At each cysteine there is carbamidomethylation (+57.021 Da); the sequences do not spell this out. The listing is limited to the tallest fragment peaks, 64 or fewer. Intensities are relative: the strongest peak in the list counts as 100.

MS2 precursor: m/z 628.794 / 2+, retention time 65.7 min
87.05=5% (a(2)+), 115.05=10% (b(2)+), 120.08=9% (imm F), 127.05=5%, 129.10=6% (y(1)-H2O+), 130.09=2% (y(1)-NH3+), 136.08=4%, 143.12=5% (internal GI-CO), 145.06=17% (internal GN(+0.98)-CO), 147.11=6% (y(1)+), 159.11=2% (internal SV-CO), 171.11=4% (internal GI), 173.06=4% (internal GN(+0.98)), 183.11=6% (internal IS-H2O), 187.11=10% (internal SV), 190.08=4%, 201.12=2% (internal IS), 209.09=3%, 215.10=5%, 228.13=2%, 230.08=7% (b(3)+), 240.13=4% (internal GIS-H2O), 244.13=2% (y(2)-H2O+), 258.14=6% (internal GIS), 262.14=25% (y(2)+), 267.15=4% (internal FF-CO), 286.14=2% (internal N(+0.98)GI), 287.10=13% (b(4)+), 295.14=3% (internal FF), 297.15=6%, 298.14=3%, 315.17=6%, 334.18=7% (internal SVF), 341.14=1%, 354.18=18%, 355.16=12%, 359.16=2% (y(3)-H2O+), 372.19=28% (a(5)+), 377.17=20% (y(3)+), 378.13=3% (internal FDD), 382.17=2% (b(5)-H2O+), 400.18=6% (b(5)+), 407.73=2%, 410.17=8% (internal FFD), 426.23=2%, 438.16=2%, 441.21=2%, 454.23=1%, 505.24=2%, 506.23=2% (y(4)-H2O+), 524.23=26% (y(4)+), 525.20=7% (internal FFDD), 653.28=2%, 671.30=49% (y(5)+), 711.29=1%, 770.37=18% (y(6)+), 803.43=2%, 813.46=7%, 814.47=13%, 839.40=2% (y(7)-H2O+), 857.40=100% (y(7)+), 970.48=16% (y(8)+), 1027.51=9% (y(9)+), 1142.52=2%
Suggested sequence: GGN(+0.98)GISVFFDDK - very strong, 99%
Chemical formula: C56H81N13O20; Calculated mass: 1255.5721 Da; Backbone bonds with an ion: 10 of 11; Protein match: Nuclease S1 (SMACR_01596, A0A8S8ZWP7); Species: Sordaria macrospora

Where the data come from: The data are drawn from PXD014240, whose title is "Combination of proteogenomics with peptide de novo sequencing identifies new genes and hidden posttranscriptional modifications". Biological source: Sordaria macrospora. The sample: strain: R19027 (wild type); genotype: wild type; genome: PRJNA391581; material: mycelium; time: 7 days; medium: BMM liquid medium; method: trypsin digestion, pH 8. Enzymatic digestion was performed using trypsin.